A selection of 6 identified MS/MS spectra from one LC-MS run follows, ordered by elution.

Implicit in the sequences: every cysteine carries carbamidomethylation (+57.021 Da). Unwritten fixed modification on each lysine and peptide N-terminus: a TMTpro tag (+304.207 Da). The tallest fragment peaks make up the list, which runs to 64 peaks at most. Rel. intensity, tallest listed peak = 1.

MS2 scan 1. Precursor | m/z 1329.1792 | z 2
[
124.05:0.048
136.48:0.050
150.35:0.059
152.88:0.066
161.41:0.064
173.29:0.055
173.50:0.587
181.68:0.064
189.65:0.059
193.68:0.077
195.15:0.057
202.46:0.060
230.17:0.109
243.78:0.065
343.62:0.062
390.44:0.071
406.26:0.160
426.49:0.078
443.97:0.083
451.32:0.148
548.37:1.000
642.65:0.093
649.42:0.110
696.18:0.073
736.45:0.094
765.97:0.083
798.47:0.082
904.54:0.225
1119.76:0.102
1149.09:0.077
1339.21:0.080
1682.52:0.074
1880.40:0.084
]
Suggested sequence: TSQGSSSNTQSAPSEPASTPK
How sure: 90%
Alternative assignments: none
Mods: only the fixed ones
Annotated peaks: 548.37 y2, 904.54 y6, 406.26 b1, 451.32 y1, 649.42 y3, 736.45 y4

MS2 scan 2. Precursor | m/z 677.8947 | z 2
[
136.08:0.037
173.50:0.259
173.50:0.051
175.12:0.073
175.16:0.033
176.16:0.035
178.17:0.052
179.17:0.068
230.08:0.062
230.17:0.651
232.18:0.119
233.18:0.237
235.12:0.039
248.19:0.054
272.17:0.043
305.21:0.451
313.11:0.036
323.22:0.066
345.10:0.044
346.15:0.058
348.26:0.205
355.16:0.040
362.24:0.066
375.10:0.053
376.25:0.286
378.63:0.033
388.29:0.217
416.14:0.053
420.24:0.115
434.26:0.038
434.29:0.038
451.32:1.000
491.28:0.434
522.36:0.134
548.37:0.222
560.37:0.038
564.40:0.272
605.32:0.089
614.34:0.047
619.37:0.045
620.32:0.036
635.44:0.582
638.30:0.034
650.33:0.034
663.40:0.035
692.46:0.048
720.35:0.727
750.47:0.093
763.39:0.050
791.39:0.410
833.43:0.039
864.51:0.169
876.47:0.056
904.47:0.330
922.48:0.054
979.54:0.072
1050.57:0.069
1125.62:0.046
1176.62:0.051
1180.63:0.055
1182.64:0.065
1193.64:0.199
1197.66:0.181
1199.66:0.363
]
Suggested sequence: ADNDALK
How sure: 99%
Alternative assignments: none
Mods: only the fixed ones
Annotated peaks: 451.32 y1, 720.35 b4, 635.44 y3, 305.21 tag ion, 491.28 b2, 791.39 b5, 904.47 b6, 376.25 b1, 564.40 y2, 348.26 a1, 864.51 y5, 750.47 y4, 605.32 b3, 979.54 y6, 230.08 internal DN, 876.47 a6, 416.14 internal DNDA, 763.39 a5, 345.10 internal DND, 434.29 y1-NH3

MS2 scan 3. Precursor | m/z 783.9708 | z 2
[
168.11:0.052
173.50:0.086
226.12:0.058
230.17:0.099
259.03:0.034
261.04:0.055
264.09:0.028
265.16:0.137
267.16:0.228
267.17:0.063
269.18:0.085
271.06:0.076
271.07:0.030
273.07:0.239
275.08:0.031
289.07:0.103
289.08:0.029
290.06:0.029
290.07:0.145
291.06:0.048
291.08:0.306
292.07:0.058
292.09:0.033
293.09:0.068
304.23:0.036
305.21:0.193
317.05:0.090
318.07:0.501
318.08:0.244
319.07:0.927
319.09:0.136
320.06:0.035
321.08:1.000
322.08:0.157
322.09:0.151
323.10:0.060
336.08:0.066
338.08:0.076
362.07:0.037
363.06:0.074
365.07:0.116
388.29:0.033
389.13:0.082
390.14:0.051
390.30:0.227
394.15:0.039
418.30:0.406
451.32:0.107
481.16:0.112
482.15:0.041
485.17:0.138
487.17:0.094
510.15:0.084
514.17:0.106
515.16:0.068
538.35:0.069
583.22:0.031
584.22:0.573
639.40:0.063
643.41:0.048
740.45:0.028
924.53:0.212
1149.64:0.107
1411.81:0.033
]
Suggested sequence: LPQPSTTSK
How sure: 90%
Alternative assignments: none
Mods: only the fixed ones
Annotated peaks: 418.30 b1, 390.30 a1, 924.53 y6, 305.21 tag ion, 451.32 y1, 1149.64 y8, 538.35 y2, 639.40 y3, 643.41 b3, 740.45 y4

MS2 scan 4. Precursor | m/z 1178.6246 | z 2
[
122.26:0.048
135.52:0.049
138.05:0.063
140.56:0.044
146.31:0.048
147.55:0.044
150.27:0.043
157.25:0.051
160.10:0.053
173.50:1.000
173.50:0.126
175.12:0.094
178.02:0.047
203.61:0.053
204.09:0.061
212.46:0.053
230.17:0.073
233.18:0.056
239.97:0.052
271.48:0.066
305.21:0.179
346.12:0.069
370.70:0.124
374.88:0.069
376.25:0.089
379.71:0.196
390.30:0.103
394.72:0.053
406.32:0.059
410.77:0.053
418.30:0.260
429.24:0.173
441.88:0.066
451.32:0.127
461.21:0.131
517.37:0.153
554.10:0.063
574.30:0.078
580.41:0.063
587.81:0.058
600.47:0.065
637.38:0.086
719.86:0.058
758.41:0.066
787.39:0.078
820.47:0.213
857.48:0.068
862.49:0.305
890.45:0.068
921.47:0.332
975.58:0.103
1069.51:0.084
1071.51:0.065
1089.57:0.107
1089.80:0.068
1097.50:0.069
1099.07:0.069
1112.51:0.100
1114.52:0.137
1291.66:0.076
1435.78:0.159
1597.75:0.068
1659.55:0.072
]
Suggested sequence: LVCEDPPHELPQEGK
How sure: 99%
Alternative assignments: none
Mods: only the fixed ones
Annotated peaks: 921.47 b5, 862.49 y5, 418.30 b1, 305.21 tag ion, 1435.78 y10, 517.37 b2, 461.21 internal PPHE, 451.32 y1, 975.58 y6, 390.30 a1, 637.38 y3, 574.30 internal PPHEL

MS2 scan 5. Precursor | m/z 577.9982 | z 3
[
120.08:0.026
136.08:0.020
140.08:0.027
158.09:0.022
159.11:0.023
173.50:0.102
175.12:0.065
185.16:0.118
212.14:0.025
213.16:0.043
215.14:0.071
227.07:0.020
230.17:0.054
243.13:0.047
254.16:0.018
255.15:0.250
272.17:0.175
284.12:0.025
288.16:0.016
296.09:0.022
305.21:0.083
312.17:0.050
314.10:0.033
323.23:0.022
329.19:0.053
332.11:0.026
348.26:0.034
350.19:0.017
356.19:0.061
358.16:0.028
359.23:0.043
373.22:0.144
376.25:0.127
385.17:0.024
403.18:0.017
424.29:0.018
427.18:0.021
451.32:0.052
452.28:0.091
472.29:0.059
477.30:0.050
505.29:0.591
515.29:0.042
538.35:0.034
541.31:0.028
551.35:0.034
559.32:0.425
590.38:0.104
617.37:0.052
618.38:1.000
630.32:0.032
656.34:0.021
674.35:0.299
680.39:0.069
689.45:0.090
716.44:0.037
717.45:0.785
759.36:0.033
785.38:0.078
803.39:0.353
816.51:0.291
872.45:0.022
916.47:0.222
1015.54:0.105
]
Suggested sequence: AELVVIEDSVTPR
How sure: 99%
Alternative assignments: none
Mods: only the fixed ones
Annotated peaks: 618.38 b3, 717.45 b4, 505.29 b2, 559.32 y5, 803.39 y7, 674.35 y6, 816.51 b5, 255.15 y2-NH3, 916.47 y8, 272.17 y2, 373.22 y3, 376.25 b1, 185.16 internal LV-CO, 1015.54 y9, 590.38 a3, 689.45 a4, 305.21 tag ion, 785.38 y7-H2O, 215.14 internal EL-CO, 175.12 y1, 356.19 y3-NH3, 472.29 y4, 477.30 a2, 243.13 internal EL, 213.16 internal LV, 348.26 a1, 314.10 internal EDS-H2O, 541.31 y5-H2O, 358.16 internal IED, 332.11 internal EDS, 158.09 y1-NH3, 656.34 y6-H2O, 254.16 y2-H2O, 403.18 internal DSVT, 288.16 internal SVT

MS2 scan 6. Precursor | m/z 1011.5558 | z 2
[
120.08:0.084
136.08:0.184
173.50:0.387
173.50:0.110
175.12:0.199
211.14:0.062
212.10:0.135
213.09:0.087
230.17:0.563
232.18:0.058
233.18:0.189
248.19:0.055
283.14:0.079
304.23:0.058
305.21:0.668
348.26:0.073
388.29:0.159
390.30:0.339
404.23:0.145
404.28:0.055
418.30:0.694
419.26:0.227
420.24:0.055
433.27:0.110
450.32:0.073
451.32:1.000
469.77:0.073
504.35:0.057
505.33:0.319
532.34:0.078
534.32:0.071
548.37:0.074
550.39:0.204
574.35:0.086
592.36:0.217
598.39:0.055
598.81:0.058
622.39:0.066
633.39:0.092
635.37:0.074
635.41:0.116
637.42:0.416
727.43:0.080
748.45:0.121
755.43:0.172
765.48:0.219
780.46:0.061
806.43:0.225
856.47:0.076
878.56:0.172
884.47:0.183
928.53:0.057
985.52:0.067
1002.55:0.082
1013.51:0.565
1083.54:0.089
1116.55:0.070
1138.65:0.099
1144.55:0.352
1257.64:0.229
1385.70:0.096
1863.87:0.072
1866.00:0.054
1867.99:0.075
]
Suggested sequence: LSSYEEMLQSVK
How sure: 99%
Alternative assignments: none
Mods: only the fixed ones
Annotated peaks: 451.32 y1, 418.30 b1, 305.21 tag ion, 1013.51 b6, 637.42 y3, 1144.55 b7, 390.30 a1, 505.33 b2, 1257.64 b8, 765.48 y4, 592.36 b3, 550.39 y2, 136.08 immonium Y, 884.47 b5, 878.56 y5, 755.43 b4, 748.45 y4-NH3, 1138.65 y7, 1385.70 b9, 574.35 b3-H2O, 1002.55 p-H2O(2+), 727.43 a4, 856.47 a5, 1116.55 a7, 985.52 a6

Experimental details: Taxon: Rattus norvegicus. Sample conditions: material: whole brain. The proteins underwent trypsin digestion. Which instrument and fragmentation? Orbitrap Fusion and HCD.